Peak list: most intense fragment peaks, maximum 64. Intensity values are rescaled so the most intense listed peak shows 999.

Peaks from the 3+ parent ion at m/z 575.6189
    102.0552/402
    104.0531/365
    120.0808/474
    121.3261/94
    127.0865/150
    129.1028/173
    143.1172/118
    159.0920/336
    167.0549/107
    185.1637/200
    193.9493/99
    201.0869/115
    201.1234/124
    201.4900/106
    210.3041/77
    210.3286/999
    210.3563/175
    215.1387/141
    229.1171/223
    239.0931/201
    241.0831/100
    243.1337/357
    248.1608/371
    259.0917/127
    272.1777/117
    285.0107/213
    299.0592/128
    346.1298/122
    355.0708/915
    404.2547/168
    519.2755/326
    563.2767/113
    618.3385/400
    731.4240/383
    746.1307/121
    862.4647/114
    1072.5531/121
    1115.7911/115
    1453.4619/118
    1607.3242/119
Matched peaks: 248.1608 = y(2) +TK, 404.2547 = y(4) +GV, 519.2755 = y(5) +D, 618.3385 = y(6) +V, 731.4240 = y(7) +L, 862.4647 = y(8) +M, 201.0869 = b(2) +EA, 129.1028 = y(1)-18, 102.0552 = a(1), 104.0531 = imm(M), 120.0808 = imm(F)
Candidates:
* EAFSEEVAMLVDGVTK [fairly confident]
Formula: C75H121N17O27S
Calculated monoisotopic mass: 1723.8339 Da
Mass error: +0.6 ppm
Backbone bonds with an ion: 7 of 15
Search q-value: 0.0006
Source protein: GTP pyrophosphokinase (relA, O54408)
Residues: 92-107
Organism: Bacillus subtilis
Observed mass: 1723.835 Da
Residues whose order the peaks leave open: E1-A2, F3-A8, G13-V14, T15-K16

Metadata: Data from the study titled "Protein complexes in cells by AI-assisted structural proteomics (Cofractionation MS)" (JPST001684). This sample is of Bacillus subtilis subsp. subtilis str. 168 origin. Sample conditions: strain: 168. Protein cleavage by trypsin. MS/MS acquired on Q Exactive.